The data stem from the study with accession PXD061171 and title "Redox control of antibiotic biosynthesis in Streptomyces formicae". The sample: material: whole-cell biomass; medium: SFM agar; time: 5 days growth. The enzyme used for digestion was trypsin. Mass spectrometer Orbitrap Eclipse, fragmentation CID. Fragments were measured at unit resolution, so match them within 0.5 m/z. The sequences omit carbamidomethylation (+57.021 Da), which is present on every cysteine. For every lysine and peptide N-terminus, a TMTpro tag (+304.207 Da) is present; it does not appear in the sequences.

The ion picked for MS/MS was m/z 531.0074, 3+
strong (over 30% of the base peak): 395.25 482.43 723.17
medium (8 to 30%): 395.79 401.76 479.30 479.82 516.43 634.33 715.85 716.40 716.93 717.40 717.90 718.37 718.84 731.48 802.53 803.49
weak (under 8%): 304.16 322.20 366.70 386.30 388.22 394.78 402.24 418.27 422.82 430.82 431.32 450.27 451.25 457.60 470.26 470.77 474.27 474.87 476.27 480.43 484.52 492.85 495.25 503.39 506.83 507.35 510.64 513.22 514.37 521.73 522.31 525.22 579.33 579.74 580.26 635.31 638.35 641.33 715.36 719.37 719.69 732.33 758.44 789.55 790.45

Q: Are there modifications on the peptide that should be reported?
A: The answer is no.

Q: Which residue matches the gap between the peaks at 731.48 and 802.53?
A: The residue matching the gap of 71.05 is alanine (A), residue mass 71.04.

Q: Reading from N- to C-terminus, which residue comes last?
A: Q, glutamine.

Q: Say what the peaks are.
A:
  395.25 y4^2
  401.76 b5^2
  418.27 b1
  579.33 y2
  723.17 b8^2
  731.48 b4
  732.33 b4 isotope
  789.55 y4
  790.45 y4 isotope
  802.53 b5
  803.49 b5 isotope

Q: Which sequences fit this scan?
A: LALEAPLKQ, probability 0.99

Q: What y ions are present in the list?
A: y2 and y4.

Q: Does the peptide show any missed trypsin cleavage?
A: After K8; 1 in total.